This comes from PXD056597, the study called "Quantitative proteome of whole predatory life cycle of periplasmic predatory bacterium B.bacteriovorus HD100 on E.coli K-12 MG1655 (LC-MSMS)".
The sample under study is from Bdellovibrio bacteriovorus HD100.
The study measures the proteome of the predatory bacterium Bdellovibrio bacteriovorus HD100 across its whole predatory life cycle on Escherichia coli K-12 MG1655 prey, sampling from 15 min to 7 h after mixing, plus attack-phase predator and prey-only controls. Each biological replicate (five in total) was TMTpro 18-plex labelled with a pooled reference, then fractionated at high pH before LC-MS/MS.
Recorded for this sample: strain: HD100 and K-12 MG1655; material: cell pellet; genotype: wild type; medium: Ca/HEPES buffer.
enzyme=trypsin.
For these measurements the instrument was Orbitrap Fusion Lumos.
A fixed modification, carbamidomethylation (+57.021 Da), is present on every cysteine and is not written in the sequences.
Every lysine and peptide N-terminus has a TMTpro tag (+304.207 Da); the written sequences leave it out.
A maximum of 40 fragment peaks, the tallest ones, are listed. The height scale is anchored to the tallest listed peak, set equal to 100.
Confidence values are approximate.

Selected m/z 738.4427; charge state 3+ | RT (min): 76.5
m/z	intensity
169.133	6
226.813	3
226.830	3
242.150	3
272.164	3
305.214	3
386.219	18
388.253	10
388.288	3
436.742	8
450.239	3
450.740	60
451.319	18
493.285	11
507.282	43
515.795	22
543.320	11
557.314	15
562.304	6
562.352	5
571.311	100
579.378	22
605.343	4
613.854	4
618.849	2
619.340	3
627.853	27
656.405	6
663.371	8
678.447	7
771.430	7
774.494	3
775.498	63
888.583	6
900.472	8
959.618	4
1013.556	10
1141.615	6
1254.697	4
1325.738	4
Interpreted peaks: y1 +K (451.319); y2 +Q (579.378); y3 +V (678.447); y4 +P (775.498); y4++ (388.253); y5 +L (888.583); y6 +A (959.618); b2 +TH (543.320); b2++ (272.164); b3 +I (656.405); b4 +D (771.430); b4++ (386.219); b5 +E (900.472); b5++ (450.740); b6 +L (1013.556); b6++ (507.282); b7 +Q (1141.615); b7++ (571.311); b8 +L (1254.697); b8++ (627.853); b9 +A (1325.738); b9++ (663.371); y2-NH3 (562.352); b7-H2O++ (562.304); b8-H2O++ (618.849); b8-NH3++ (619.340); internal LQ (242.150); whole tag (305.214)
Top hit: THIDELQLALPVQK (99%)
Modified residues: only the fixed ones | Chemical formula: C88[13C]14H171N21[15N]4O28 | Mass error: -0.6 ppm | Explained intensity: 85% | Protein match: AsmA-like C-terminal domain-containing protein (Bd2199, Q6ML23) | Protein positions: 469-482 | Species: Bdellovibrio bacteriovorus